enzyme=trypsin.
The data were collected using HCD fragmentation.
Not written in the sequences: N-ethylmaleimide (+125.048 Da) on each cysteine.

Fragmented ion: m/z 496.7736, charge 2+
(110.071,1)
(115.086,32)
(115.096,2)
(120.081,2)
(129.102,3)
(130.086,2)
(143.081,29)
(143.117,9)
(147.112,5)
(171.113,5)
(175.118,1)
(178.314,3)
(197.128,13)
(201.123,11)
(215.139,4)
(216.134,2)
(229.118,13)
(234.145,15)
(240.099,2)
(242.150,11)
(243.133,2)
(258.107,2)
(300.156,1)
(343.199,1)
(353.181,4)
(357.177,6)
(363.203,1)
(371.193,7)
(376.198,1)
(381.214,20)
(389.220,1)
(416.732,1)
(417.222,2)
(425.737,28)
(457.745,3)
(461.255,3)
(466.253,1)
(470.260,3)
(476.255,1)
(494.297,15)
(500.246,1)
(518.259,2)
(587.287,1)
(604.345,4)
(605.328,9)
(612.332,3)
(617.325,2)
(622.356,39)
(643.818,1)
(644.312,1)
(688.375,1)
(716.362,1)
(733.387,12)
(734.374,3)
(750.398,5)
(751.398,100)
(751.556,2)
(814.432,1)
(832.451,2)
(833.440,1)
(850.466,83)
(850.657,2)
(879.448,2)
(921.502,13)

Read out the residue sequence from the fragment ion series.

Precursor: m/z 496.7736; charge: 2+; neutral mass: 991.533 Da.

Series: y; read from: C-terminus; start: water plus a proton (19.018):
y1 147.112: +128.094 = K
y2 234.145: +87.033 = S
y3 381.214: +147.069 = F
y4 494.297: +113.083 = L/I
y5 622.356: +128.059 = Q
y6 751.398: +129.042 = E
y7 850.466: +99.068 = V
y8 921.502: +71.036 = A
Final y -> MH+: 71.04 = A

In the b series, reading runs from the N-terminus and begins at a proton (1.007):
b2 143.081: +142.074 = perhaps A + A
b3 242.150: +99.069 = V
b4 371.193: +129.043 = E
b6 612.332: +241.139 = possibly L/I + Q
How far from the last b ion to MH+ minus water? 362.20 = an open gap

The matching sequence is AAVEQLFSK, which has a calculated mass of 991.534 Da. The masses do not tell L from I, so that choice is not read from the ladders.

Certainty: near certain
Fragment matches: a2 at 115.086, immonium F at 120.081, y1-H2O at 129.102, y1-NH3 at 130.086, b2 at 143.081, internal-AV-CO at 143.117, y1 at 147.112, internal-AV at 171.113, internal-VE-CO at 201.123, y2-H2O at 216.134, internal-VE at 229.118, y2 at 234.145, internal-EQ-H2O at 240.099, b3 at 242.150, internal-EQ at 258.107, internal-AVE at 300.156, a4 at 343.199, b4-H2O at 353.181, internal-VEQ at 357.177, y3-H2O at 363.203, b4 at 371.193, y6^2 at 376.198, y3 at 381.214, internal-QLF at 389.220, y7-H2O^2 at 416.732, y7-NH3^2 at 417.222, y7^2 at 425.737, y8^2 at 461.255, internal-VEQL at 470.260, y4 at 494.297, internal-EQLF at 518.259, y5-H2O at 604.345, y5-NH3 at 605.328, b6 at 612.332, y5 at 622.356, y6-H2O at 733.387, y6-NH3 at 734.374, y6 at 751.398, y7-H2O at 832.451, y7-NH3 at 833.440, y7 at 850.466, y8 at 921.502